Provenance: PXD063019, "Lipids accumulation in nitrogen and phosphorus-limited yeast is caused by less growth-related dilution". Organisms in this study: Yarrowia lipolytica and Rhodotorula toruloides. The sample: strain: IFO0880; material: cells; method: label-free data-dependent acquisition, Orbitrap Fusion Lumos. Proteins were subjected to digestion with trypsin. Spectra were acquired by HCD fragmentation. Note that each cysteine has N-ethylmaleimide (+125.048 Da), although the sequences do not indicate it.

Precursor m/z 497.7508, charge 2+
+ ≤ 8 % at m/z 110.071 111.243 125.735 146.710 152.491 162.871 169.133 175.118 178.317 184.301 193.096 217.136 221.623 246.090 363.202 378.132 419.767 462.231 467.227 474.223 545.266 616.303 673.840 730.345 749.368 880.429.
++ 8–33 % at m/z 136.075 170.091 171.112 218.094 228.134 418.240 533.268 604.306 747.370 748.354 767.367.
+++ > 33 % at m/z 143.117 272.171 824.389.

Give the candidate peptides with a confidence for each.
AVGYADGSVR
Match probability: 99%

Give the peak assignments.
175.118 [y1+], 418.240 [y4+], 533.268 [y5+], 604.306 [y6+], 767.367 [y7+], 824.389 [y8+], 171.112 [b2+], 228.134 [b3+], 462.231 [b5+], 143.117 [a2+], 136.075 [Y immonium]

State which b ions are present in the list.
b2, b3 and b5.